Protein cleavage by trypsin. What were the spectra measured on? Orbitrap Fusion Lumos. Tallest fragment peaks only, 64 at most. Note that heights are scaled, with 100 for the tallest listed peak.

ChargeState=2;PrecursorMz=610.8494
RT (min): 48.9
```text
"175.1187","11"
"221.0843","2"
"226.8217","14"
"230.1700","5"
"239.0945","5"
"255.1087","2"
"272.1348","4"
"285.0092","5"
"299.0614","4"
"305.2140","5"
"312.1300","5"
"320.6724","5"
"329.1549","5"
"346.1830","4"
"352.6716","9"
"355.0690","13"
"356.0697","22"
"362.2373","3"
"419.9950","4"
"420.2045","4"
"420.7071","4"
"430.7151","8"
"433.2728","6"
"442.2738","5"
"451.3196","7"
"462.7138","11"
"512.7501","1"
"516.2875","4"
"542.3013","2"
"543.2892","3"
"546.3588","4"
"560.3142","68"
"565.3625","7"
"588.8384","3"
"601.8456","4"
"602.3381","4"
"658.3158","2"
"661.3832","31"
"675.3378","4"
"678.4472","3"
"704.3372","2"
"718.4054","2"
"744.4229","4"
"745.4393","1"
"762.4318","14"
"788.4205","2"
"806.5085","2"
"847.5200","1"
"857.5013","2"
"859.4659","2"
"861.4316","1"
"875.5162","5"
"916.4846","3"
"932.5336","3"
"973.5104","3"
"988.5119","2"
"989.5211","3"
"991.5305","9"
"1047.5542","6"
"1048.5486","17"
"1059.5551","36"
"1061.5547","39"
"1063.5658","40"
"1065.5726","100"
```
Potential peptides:
  (tmtpro)-GALDTLGNR, probability 99%
Modifications: a TMTpro tag on the N-terminus
Chemical formula: C45[13C]7H90N14[15N]2O17
Explained intensity: 32%
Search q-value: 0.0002
Measured neutral mass: 1219.684 Da
Order not shown by the fragments: none
Fragment matches:
```text
"175.1187","11" = y1+
"221.0843","2" = unassigned
"226.8217","14" = unassigned
"230.1700","5" = unassigned
"239.0945","5" = unassigned
"255.1087","2" = unassigned
"272.1348","4" = y2-NH3+
"285.0092","5" = unassigned
"299.0614","4" = unassigned
"305.2140","5" = cleaved tag
"312.1300","5" = unassigned
"320.6724","5" = unassigned
"329.1549","5" = y3-NH3+
"346.1830","4" = y3+
"352.6716","9" = unassigned
"355.0690","13" = unassigned
"356.0697","22" = unassigned
"362.2373","3" = b1+
"419.9950","4" = unassigned
"420.2045","4" = unassigned
"420.7071","4" = unassigned
"430.7151","8" = unassigned
"433.2728","6" = b2+
"442.2738","5" = unassigned
"451.3196","7" = unassigned
"462.7138","11" = unassigned
"512.7501","1" = unassigned
"516.2875","4" = unassigned
"542.3013","2" = y5-H2O+
"543.2892","3" = y5-NH3+
"546.3588","4" = b3+
"560.3142","68" = y5+
"565.3625","7" = unassigned
"588.8384","3" = unassigned
"601.8456","4" = p-H2O++
"602.3381","4" = p-NH3++
"658.3158","2" = y6-NH3+
"661.3832","31" = b4+
"675.3378","4" = y6+
"678.4472","3" = unassigned
"704.3372","2" = unassigned
"718.4054","2" = unassigned
"744.4229","4" = b5-H2O+
"745.4393","1" = unassigned
"762.4318","14" = b5+
"788.4205","2" = y7+
"806.5085","2" = unassigned
"847.5200","1" = a6+
"857.5013","2" = b6-H2O+
"859.4659","2" = y8+
"861.4316","1" = unassigned
"875.5162","5" = b6+
"916.4846","3" = unassigned
"932.5336","3" = b7+
"973.5104","3" = unassigned
"988.5119","2" = unassigned
"989.5211","3" = unassigned
"991.5305","9" = unassigned
"1047.5542","6" = unassigned
"1048.5486","17" = unassigned
"1059.5551","36" = unassigned
"1061.5547","39" = unassigned
"1063.5658","40" = unassigned
"1065.5726","100" = unassigned
```